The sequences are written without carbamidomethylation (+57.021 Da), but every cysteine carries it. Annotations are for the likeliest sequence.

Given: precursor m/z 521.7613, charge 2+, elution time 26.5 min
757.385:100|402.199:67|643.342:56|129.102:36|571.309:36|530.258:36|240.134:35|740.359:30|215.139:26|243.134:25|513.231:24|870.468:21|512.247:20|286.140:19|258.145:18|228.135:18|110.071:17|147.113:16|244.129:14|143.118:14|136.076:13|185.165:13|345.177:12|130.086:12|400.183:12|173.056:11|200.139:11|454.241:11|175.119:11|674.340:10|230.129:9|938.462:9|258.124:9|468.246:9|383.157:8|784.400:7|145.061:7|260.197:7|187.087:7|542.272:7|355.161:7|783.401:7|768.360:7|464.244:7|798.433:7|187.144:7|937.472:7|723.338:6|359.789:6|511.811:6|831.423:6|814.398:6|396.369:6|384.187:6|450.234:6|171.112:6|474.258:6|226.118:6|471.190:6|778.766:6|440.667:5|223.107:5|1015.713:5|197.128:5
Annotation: 757.385 y7, 402.199 y4, 643.342 y6, 129.102 y1-H2O, 530.258 y5, 740.359 y7-NH3, 513.231 y5-NH3, 870.468 y8, 512.247 y5-H2O, 286.140 b3, 258.145 a3, 228.135 internal LN, 147.113 y1, 244.129 y2, 143.118 internal GL-CO, 345.177 y3, 130.086 y1-NH3, 400.183 b4, 173.056 b2, 200.139 internal LN-CO, 383.157 b4-NH3, 145.061 a2, 464.244 y9++, 384.187 y4-H2O, 171.112 internal GL, 226.118 y2-H2O
Possible peptides: {"DGLNLQGTN[Ammonia-loss]K": "75%", "anything else": "25%"}

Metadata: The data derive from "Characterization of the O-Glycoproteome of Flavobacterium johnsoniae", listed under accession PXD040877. The sample is from Flavobacterium johnsoniae UW101. Sample details: strain: UW101; extract: SDS-PAGE gel bands, trypsin digest. The protease here was trypsin. The instrument in this experiment was Orbitrap Fusion Lumos.